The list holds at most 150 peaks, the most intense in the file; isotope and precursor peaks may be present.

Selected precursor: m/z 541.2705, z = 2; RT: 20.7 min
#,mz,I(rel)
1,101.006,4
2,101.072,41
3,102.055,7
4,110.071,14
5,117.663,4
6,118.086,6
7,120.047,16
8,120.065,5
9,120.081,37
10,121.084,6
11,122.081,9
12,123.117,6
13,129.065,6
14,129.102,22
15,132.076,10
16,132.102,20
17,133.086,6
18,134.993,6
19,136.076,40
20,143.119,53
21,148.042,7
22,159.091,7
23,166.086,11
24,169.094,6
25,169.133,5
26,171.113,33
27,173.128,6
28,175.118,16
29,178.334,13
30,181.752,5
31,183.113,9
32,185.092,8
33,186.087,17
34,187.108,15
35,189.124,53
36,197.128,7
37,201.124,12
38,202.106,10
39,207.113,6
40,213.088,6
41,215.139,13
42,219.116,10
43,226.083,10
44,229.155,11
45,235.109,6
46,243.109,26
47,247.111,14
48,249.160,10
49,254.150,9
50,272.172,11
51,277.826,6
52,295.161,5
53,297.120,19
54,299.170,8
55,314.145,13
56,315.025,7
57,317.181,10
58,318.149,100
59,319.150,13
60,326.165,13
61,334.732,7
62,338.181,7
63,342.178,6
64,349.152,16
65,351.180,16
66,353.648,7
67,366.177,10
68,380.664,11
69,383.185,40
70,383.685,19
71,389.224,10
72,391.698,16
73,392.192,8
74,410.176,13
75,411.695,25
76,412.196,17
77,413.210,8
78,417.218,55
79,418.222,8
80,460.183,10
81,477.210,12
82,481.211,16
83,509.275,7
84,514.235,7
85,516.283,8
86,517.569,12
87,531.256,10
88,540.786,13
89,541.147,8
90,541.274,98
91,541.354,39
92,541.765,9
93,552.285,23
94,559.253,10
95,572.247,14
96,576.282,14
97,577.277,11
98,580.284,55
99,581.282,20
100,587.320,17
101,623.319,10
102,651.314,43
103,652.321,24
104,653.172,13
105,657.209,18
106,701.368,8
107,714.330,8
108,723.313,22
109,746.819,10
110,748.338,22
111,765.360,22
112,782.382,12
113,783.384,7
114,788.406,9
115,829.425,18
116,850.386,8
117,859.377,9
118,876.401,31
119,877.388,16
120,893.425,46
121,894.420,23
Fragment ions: 101.072 -> imm Q, 136.076 -> imm Y, 143.119 -> a2, 171.113 -> b2, 189.124 -> y2, 254.150 -> b3-CH4SO, 299.170 -> y3-H2O, 314.145 -> int ANQ, 317.181 -> y3, 318.149 -> b3, 319.150 -> b3 isotope, 342.178 -> int NQV, 349.152 -> int YAN, 389.224 -> a4, 410.176 -> int M[+15.9949]VY, 417.218 -> b4, 418.222 -> b4 isotope, 477.210 -> int YANQ, 481.211 -> int M[+15.9949]VYA, 509.275 -> p-CH4SO++, 516.283 -> b5-CH4SO, 541.274 -> p++, 552.285 -> a5, 580.284 -> b5, 581.282 -> b5 isotope, 587.320 -> b6-CH4SO, 623.319 -> a6, 651.314 -> b6, 652.321 -> b6 isotope, 701.368 -> b7-CH4SO, 748.338 -> b7-NH3, 765.360 -> b7, 829.425 -> b8-CH4SO, 876.401 -> b8-NH3, 893.425 -> b8
Candidates, best first:
1. GLM[+15.9949]VYANQVA, 99%
Molecular formula: C47H76N12O15S | Calculated mass: 1080.5274 Da | Share of listed intensity explained: 48% | Source protein: A-kinase anchor protein 4 (AKAP4, Q5JQC9) | Specificity: one end was not made by the enzyme | Stretches of unproven order: G1-L2, V9-A10

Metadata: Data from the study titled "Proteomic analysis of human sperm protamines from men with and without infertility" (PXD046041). The specimen is from Homo sapiens. The study assesses protamine isoforms and post-translational modifications in human sperm to find how they differ in infertile men with reduced sperm motility or low sperm count. Sperm from fertile normozoospermic men, infertile asthenozoospermic men and infertile oligoasthenoteratozoospermic men were analysed by top-down and bottom-up LC-MS. These bottom-up runs digest gel-isolated protamine bands with trypsin, chymotrypsin or elastase. Experimental condition: material: sperm; extract: acid-extracted protamines, gel bands of protamine 1 and 2. Cleavage enzyme: trypsin. Instrument: Orbitrap Fusion Lumos.